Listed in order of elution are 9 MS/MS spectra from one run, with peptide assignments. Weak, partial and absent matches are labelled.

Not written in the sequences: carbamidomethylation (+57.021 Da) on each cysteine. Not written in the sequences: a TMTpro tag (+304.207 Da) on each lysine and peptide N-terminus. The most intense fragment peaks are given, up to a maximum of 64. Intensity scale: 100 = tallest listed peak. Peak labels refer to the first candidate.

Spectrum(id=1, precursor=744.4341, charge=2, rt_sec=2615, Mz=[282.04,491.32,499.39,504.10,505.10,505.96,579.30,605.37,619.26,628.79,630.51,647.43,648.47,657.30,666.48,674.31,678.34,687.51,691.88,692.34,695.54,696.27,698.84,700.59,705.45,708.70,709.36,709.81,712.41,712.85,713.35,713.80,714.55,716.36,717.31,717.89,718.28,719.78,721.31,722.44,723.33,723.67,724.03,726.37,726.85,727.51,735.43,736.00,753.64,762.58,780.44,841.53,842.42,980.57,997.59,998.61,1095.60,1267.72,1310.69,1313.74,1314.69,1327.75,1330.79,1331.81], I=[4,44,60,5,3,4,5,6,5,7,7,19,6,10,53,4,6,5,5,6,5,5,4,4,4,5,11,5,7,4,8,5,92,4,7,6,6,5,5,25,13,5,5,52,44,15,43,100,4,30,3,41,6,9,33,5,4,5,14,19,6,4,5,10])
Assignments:
- y7, 687.51
- y9, 841.53
- y10, 997.59
- y10²⁺, 499.39
- b2, 491.32
- b3, 647.43
- b11, 1313.74
- b11²⁺, 657.30
- y10-NH3, 980.57
- y11-NH3, 1095.60
- b3-NH3, 630.51
- b4-H2O, 726.37
- prec-H2O²⁺, 735.43
- b3 M+1, 648.47
- y9 M+1, 842.42
- y10 M+1, 998.61
- b11 M+1, 1314.69
Possible identities:
- ADRPGVVGTVGR: near certain
Mods: only the fixed ones | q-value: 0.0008 | Protein match: D-3-phosphoglycerate dehydrogenase (KY5_5674, A0A291QGG2)

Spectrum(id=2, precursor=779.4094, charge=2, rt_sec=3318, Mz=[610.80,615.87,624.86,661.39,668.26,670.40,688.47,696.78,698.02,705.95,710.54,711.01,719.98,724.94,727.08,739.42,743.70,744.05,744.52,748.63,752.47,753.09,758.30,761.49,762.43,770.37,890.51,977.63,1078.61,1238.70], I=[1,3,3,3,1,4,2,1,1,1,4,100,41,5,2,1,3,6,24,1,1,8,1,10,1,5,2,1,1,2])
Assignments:
- b6, 890.51
- b7, 977.63
- b8, 1078.61
- b9, 1238.70
- b4-H2O, 670.40
- a5, 761.49
- prec-H2O²⁺, 770.37
Possible identities:
- VVNATTSTCTVT: very likely
Mods: only the fixed ones | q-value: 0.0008 | Protein match: Calcium-binding protein (KY5_3621c, A0A291QAC4)

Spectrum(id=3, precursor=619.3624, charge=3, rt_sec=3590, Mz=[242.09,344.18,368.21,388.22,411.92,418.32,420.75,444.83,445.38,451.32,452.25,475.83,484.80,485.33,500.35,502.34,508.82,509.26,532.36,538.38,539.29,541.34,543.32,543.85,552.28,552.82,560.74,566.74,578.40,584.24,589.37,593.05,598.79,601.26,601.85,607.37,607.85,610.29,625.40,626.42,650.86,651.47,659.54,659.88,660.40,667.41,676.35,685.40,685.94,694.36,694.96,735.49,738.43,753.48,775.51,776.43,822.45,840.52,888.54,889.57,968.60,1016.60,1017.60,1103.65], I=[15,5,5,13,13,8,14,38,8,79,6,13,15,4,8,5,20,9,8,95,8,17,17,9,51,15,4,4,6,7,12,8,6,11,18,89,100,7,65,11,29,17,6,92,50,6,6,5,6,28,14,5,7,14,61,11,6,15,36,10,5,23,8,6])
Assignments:
- y1, 451.32
- y2, 538.38
- y3, 625.40
- y4, 753.48
- y5, 840.52
- y5²⁺, 420.75
- y6, 968.60
- y6²⁺, 484.80
- y7²⁺, 541.34
- b1, 418.32
- b5, 775.51
- b6, 888.54
- b6²⁺, 444.83
- b7, 1016.60
- b7²⁺, 508.82
- b8, 1103.65
- b8²⁺, 552.28
- b10²⁺, 659.88
- y4-H2O, 735.49
- y5-H2O, 822.45
- y6-H2O²⁺, 475.83
- y7-H2O²⁺, 532.36
- y10-H2O²⁺, 667.41
- b8-H2O²⁺, 543.32
- b10-H2O²⁺, 650.86
- b11-H2O²⁺, 694.36
- b9-H2O²⁺ or y3-H2O, 607.37
- y1 M+1, 452.25
- y2 M+1, 539.29
- y3 M+1, 626.42
- b5 M+1, 776.43
- b6 M+1, 889.57
- b7 M+1, 1017.60
Possible identities:
- ISNGVLQSQSSK: near certain
Mods: only the fixed ones | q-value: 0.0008 | Protein match: Aminopeptidase N (KY5_7107c, A0A291QL00)

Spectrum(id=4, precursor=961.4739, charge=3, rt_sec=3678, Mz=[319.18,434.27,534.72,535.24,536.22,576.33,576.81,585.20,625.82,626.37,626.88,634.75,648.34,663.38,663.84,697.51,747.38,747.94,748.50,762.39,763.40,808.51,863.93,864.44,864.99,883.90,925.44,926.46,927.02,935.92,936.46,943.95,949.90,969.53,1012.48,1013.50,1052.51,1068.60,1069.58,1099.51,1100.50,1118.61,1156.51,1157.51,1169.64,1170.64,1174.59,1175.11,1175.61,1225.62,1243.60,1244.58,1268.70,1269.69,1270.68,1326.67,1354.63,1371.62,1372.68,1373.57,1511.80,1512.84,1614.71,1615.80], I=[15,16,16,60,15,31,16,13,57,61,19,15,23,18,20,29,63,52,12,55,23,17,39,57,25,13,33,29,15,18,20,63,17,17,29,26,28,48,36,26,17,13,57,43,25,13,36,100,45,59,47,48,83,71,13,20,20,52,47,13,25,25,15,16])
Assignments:
- y3, 319.18
- y4, 434.27
- y5, 535.24
- y6, 648.34
- y7, 762.39
- y8, 925.44
- y9, 1012.48
- y10, 1099.51
- y11, 1156.51
- y12, 1243.60
- y13, 1371.62
- y16, 1614.71
- b3, 697.51
- b6, 969.53
- b7, 1068.60
- b8, 1169.64
- b9, 1268.70
- b10²⁺, 663.38
- b12, 1511.80
- b14²⁺, 864.44
- b16²⁺, 936.46
- b20²⁺, 1174.59
- b12-H2O²⁺, 747.38
- b16-H2O²⁺, 927.02
- b24²⁺ or y13-NH3, 1354.63
- y5 M+1, 536.22
- y7 M+1, 763.40
- b7 M+1, 1069.58
- y10 M+1, 1100.50
- y11 M+1, 1157.51
- b8 M+1, 1170.64
- b9 M+1, 1269.69
- y13 M+1, 1372.68
- b12 M+1, 1512.84
- y16 M+1, 1615.80
Possible identities:
- TQYSGQVTVGSVQSGSSYNLTDSGR: near certain
Mods: only the fixed ones | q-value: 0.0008 | Protein match: Neutral metalloproteinase (KY5_5586c, A0A291QGJ2)

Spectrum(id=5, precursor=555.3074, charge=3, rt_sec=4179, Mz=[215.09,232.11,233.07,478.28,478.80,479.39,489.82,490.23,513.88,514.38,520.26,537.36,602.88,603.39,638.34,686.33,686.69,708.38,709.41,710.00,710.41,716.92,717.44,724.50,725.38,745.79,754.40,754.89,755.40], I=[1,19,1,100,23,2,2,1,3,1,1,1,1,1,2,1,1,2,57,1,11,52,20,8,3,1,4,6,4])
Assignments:
- y2, 232.11
- y8²⁺, 478.28
- b4, 709.41
- b10²⁺, 716.92
Possible identities:
- FAADLRPELDGR: very likely
Mods: only the fixed ones | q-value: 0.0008 | Protein match: Monooxygenase (KY5_6676, A0A291QJQ1)

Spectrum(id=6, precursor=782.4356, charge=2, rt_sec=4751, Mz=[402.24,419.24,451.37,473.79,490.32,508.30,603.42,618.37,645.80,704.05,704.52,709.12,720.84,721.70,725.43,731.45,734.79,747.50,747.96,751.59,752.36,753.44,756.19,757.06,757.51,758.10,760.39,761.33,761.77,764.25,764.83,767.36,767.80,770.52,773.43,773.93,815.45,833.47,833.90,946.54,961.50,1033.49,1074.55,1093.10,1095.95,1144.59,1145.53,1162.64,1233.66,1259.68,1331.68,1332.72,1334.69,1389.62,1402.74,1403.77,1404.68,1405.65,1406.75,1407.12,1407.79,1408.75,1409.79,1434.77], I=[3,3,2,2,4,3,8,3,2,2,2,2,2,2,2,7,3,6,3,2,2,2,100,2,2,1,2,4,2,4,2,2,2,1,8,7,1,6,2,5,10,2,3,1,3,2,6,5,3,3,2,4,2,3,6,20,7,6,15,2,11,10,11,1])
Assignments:
- y4, 402.24
- y6, 618.37
- y7, 731.45
- y9, 961.50
- y10, 1074.55
- b1, 419.24
- b2, 490.32
- b3, 603.42
- b4, 704.52
- b5, 833.47
- b6, 946.54
- b8, 1162.64
- b9, 1233.66
- b10, 1332.72
- b11, 1389.62
- b5-H2O, 815.45
- b8-H2O, 1144.59
- prec-H2O²⁺, 773.43
Possible identities:
- NAITELSEAVGR: near certain
Mods: only the fixed ones | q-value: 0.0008 | Protein match: Acetylornithine deacetylase/Succinyl-diaminopimelate desuccinylase-related deacylase (KY5_1509c, A0A291Q4V6)

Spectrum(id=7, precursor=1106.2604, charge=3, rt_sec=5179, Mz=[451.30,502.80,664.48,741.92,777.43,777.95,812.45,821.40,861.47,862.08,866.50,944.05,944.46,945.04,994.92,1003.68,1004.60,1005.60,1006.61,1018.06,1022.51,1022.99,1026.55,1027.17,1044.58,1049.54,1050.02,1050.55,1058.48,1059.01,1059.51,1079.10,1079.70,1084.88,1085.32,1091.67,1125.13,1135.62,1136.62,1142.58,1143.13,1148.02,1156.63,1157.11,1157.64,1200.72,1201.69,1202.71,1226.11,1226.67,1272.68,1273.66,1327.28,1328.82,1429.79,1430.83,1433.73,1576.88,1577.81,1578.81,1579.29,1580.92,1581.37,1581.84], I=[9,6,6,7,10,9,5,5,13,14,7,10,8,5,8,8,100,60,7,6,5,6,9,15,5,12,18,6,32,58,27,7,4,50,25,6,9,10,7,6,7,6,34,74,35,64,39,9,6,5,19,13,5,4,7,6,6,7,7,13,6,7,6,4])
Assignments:
- y1, 451.30
- y3, 664.48
- y6, 1004.60
- y6²⁺, 502.80
- y8, 1200.72
- y9, 1328.82
- y10, 1429.79
- y11, 1576.88
- y16²⁺, 1022.51
- b5, 866.50
- b8, 1135.62
- b9, 1272.68
- b11²⁺, 741.92
- b12²⁺, 777.43
- b15²⁺, 944.05
- b17²⁺, 1059.01
- b19²⁺, 1156.63
- b14-H2O²⁺, 861.47
- b17-H2O²⁺, 1049.54
- y6 M+1, 1005.60
- b8 M+1, 1136.62
- y8 M+1, 1201.69
- b9 M+1, 1273.66
- y10 M+1, 1430.83
- y11 M+1, 1577.81
Possible identities:
- VEVSFPGDHPLASVM(+15.99)TQPVPGWNVK via the M+1 peak: toss-up
- VEVSFPGDHPLASVM(+15.99)TQ(+0.98)PVPGWNVK: long shot
Either deamidation, or the instrument picked a heavier isotope.

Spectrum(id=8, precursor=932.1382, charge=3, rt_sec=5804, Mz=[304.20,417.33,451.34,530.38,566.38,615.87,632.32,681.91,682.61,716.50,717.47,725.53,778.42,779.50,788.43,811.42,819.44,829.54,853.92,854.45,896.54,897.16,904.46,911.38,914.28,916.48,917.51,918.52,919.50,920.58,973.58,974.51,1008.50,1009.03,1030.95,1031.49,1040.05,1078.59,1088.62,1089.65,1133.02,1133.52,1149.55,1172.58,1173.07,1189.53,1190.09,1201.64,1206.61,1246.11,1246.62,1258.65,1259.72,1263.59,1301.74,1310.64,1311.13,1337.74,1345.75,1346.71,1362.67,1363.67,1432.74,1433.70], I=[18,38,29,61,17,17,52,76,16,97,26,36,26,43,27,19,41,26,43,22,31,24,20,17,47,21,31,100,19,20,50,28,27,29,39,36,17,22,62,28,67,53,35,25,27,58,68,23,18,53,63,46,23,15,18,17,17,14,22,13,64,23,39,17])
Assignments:
- y2, 304.20
- y3, 417.33
- y4, 530.38
- y5, 716.50
- y6, 829.54
- y7, 916.48
- y8, 973.58
- y9, 1088.62
- y10, 1201.64
- y11, 1258.65
- y12, 1345.75
- y13, 1432.74
- b5, 819.44
- b6, 918.52
- b7, 1078.59
- b8, 1149.55
- b9, 1206.61
- b10, 1263.59
- b11, 1362.67
- b12²⁺, 725.53
- b15²⁺, 853.92
- b16²⁺, 911.38
- b19²⁺, 1040.05
- b20²⁺, 1133.02
- b22²⁺, 1246.11
- b23²⁺, 1310.64
- y6-H2O, 811.42
- b14-H2O²⁺, 788.43
- b23-H2O²⁺, 1301.74
- b21²⁺ or b9-NH3, 1189.53
- y5 M+1, 717.47
- b6 M+1, 919.50
- y8 M+1, 974.51
- y9 M+1, 1089.65
- y11 M+1, 1259.72
- y12 M+1, 1346.71
- b11 M+1, 1363.67
- y13 M+1, 1433.70
Possible identities:
- DDGNLVCAGGVSSGIDGSLWLLER: near certain
Mods: only the fixed ones | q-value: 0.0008 | Protein match: ThiJ/PfpI family protein (KY5_7926c, A0A291QN69)

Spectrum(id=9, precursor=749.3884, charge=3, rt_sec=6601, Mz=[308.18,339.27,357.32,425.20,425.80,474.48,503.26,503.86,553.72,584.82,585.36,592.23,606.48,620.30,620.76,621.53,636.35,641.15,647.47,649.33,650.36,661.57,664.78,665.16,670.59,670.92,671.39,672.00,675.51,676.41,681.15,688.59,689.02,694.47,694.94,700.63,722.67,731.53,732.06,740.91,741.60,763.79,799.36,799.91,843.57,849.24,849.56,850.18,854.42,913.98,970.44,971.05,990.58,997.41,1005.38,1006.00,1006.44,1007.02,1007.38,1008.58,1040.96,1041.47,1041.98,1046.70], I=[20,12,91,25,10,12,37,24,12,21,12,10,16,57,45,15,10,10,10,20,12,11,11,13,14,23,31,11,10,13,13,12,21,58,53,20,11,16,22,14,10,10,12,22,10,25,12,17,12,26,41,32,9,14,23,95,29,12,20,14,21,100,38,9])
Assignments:
- y3, 308.18
- y6, 649.33
- b3, 592.23
- b10²⁺, 620.30
- b11²⁺, 670.92
- b13²⁺, 763.79
- b14²⁺, 799.36
- b17²⁺, 970.44
- b18²⁺, 1006.00
- b19²⁺, 1041.47
- b2-H2O or b8²⁺, 503.26
- b6 or b15²⁺, 849.24
Possible identities:
- ESASGIVGYATDAAVELAAF: very likely
Mods: only the fixed ones | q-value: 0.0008 | Protein match: Putative peptidase (KY5_5229c, A0A291QFF3)

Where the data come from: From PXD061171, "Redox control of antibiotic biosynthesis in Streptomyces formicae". Sample species: Streptomyces formicae. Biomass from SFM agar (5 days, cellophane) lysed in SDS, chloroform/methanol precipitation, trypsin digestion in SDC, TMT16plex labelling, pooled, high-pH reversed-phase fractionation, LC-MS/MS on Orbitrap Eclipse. Experimental condition: material: whole-cell biomass; medium: SFM agar; time: 5 days growth. Peptides were generated by digestion with trypsin. Fragment spectra were generated by CID and measured on Orbitrap Eclipse. MS2 resolution: low (0.5 m/z tolerance).